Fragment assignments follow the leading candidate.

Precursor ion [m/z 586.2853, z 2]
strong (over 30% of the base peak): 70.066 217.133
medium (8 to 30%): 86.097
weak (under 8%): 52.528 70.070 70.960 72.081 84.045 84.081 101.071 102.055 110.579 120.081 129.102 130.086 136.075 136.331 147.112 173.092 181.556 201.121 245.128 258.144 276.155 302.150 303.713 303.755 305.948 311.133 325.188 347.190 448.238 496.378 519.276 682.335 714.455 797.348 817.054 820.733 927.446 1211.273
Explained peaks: 147.112 -> y1, 276.155 -> y2, 347.190 -> y3, 448.238 -> y4, 519.276 -> y5, 682.335 -> y6, 927.446 -> y9, 245.128 -> b2, 302.150 -> b3, 129.102 -> y1-18, 130.086 -> y1-17, 258.144 -> y2-18, 217.133 -> a2, 173.092 -> internal AT, 70.066 -> P immonium, 84.045 -> E-18 immonium, 84.081 -> K-17 immonium, 102.055 -> E immonium, 120.081 -> F immonium, 136.075 -> Y immonium
Peptide candidates:
1) PFGTSYATAEK	99%
Precursor error: +0.3 ppm
Share of listed intensity explained: 79%
Cleavages seen: 8 of 10
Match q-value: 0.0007
Source protein: Glucose-6-phosphate 1-dehydrogenase (zwf, A0ABN9YYD4)
Organism: Fructobacillus tropaeoli
Order not shown by the fragments: P1-F2, T4-S5

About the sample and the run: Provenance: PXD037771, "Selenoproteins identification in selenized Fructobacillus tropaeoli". Derived from Fructobacillus tropaeoli. Sample details: strain: CRL 2034; material: cell-free extract; medium: MRSf; time: 24 h growth; extract: size-exclusion chromatography selenium peak fraction, trypsin digest. Proteolysis: trypsin. Setup: Q Exactive HF, HCD.